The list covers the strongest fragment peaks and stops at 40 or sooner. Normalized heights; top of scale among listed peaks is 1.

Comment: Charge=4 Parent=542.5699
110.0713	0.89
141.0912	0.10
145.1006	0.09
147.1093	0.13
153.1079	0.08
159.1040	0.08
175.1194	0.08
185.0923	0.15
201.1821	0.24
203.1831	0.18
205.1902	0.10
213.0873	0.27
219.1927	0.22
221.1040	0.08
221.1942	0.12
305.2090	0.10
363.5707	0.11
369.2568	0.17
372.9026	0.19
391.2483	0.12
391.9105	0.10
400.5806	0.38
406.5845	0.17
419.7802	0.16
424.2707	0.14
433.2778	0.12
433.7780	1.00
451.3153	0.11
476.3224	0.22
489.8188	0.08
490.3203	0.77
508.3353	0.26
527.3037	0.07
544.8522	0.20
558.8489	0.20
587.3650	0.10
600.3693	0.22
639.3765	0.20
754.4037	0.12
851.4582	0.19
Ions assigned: 451.3153 -> y1 | 508.3353 -> y2 | 639.3765 -> y3 | 754.4037 -> y4 | 851.4582 -> y5 | 369.2568 -> b1++ | 433.7780 -> b2++ | 490.3203 -> b3++ | 558.8489 -> b4++ | 372.9026 -> b4+++ | 406.5845 -> b5+++ | 600.3693 -> b5-H2O++ | 185.0923 -> int. PD-CO | 213.0873 -> int. PD | 110.0713 -> immonium H | 305.2090 -> tag ion
Assignment: (itraq8)-K(itraq8)EIHTVPDMGK(itraq8)
Reliability: high, 99%
Other possibilities: none
Formula: C75[13C]21H163N24[15N]3O26S
Precursor error: -4.3 ppm
Cleavages seen: 10 of 10
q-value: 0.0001
Order taken from the database: none

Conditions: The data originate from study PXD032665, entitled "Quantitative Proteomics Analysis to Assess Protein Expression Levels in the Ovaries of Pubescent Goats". Sampled organism(s): Capra hircus. Recorded for this sample: strain: Anhui white goat; material: ovary; itraq mix: prepubertal and pubertal ovaries. The protein sample was treated with trypsin for digestion. Data acquired on Q Exactive HF.